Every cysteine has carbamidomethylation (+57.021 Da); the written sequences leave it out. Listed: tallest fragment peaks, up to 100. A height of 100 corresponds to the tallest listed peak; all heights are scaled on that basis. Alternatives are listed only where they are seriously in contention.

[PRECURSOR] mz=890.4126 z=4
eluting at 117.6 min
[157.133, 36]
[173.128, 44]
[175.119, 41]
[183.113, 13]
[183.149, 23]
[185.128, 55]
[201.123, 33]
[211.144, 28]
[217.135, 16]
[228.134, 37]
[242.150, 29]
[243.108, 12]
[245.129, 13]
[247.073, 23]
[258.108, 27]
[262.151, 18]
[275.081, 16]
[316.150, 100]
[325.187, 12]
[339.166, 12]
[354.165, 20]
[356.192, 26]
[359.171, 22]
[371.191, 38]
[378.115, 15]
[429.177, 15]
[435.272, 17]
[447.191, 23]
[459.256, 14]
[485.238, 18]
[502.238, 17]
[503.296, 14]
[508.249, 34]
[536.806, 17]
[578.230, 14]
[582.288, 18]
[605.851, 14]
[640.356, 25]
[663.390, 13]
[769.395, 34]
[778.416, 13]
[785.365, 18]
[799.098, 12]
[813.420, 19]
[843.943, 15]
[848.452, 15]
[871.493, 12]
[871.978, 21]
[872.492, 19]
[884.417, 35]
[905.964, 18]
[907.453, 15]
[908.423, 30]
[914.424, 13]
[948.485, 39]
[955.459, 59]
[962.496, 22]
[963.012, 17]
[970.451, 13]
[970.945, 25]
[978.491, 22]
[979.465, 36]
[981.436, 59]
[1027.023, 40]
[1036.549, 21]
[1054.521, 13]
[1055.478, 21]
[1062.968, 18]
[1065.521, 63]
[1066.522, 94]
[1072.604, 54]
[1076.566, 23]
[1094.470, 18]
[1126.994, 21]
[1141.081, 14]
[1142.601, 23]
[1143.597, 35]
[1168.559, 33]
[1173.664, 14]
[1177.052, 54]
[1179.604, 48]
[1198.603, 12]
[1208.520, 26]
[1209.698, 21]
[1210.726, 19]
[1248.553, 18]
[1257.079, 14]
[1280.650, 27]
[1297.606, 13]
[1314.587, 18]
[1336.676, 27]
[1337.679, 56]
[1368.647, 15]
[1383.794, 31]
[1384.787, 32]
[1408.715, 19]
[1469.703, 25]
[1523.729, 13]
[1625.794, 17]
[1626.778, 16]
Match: SLDMMLGALNCPFGTGHMGVTAENVADEHQISR
Confidence in the match: firm, 99%
Runners-up: nothing close
PTMs: only the fixed ones; Formula: C148H236N44O50S4; Calculated monoisotopic mass: 3557.6160 Da; Mass error: +1.5 ppm; Cleavages seen: 19 of 32; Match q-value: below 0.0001; Species: Ruegeria pomeroyi; Neutral mass: 3557.621 Da; Stretches of unproven order: S1-L2, L6-N10, P12-M18, G19-V20, Q30-I31
Marked peaks: y1 175.119, y2 262.151, y4 503.296, y5 640.356, y6 769.395, y7 884.417, y8 955.459, y9 1054.521, y10 1168.559, y11 1297.606, y12 1368.647, y13 1469.703, y15 1625.794, y22^2+ 1177.052, y23^2+ 1257.079, b2 201.123, b3 316.150, b4 447.191, b5 578.230, y23-NH3^2+ 1248.553, b2-H2O 183.113, b4-H2O 429.177, a2 173.128, int LGA 242.150, int GALN 356.192, int DMM 378.115, int EHQI 508.249
Probable co-eluting peptide: ALADAGTISAEDLDLFR, 2+, precursor 889.45. Ions: b2 185.128, b4 371.191, y3 435.272, y7 907.453, y8 978.491, y9 1065.521, y12 1336.676

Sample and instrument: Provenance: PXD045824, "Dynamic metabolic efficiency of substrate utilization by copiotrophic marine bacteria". Species listed for the study: Alteromonas macleodii and Ruegeria pomeroyi DSS-3. Experimental condition: strain: DSS-3; material: cells; medium: glucose + acetate. Peptides were produced with trypsin as the protease. The instrument was Orbitrap Fusion.